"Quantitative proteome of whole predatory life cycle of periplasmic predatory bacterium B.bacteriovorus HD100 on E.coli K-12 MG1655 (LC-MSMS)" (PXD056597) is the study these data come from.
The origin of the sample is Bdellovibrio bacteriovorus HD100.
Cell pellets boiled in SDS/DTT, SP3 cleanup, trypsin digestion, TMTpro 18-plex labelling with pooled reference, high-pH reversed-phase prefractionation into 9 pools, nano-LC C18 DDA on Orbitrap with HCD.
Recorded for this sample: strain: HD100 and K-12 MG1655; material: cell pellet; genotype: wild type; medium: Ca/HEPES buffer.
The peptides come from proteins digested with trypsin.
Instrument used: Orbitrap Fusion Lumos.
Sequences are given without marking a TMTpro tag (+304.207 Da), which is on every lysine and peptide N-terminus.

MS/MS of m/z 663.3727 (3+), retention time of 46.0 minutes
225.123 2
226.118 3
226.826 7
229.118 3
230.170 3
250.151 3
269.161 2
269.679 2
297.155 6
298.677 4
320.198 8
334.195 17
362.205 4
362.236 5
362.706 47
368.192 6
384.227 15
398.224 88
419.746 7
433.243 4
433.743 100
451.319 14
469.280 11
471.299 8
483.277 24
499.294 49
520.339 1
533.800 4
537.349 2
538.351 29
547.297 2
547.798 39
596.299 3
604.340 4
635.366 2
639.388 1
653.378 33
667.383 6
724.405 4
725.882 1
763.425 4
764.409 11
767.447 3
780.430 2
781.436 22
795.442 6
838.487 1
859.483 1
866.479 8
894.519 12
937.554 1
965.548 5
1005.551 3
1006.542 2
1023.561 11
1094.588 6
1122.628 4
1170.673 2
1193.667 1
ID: GHPAGAAVELQDSK (secure, 99%)
PTMs: only the fixed ones
Elemental formula: C74[13C]14H144N20[15N]4O27
Calculated mass: 1987.0984 Da
Error: -1.1 ppm
Share of listed intensity explained: 88%
Cleavages seen: 13 of 13
Taxon: Bdellovibrio bacteriovorus
Neutral mass: 1987.096 Da
Order taken from the database: none
Peak annotations:
451.319	y1
538.351	y2
269.679	y2++
653.378	y3
781.436	y4
894.519	y5
1023.561	y6
1122.628	y7
1193.667	y8
362.236	b1
499.294	b2
250.151	b2++
298.677	b3++
667.383	b4
334.195	b4++
724.405	b5
362.706	b5++
795.442	b6
398.224	b6++
866.479	b7
433.743	b7++
965.548	b8
483.277	b8++
1094.588	b9
547.798	b9++
604.340	b10++
725.882	b12++
520.339	y2-H2O
635.366	y3-H2O
763.425	y4-H2O
764.409	y4-NH3
1005.551	y6-H2O
1006.542	y6-NH3
471.299	a2
639.388	a4
767.447	a6
838.487	a7
937.554	a8
226.118	PAG internal
229.118	VE internal
297.155	PAGA internal
368.192	PAGAA internal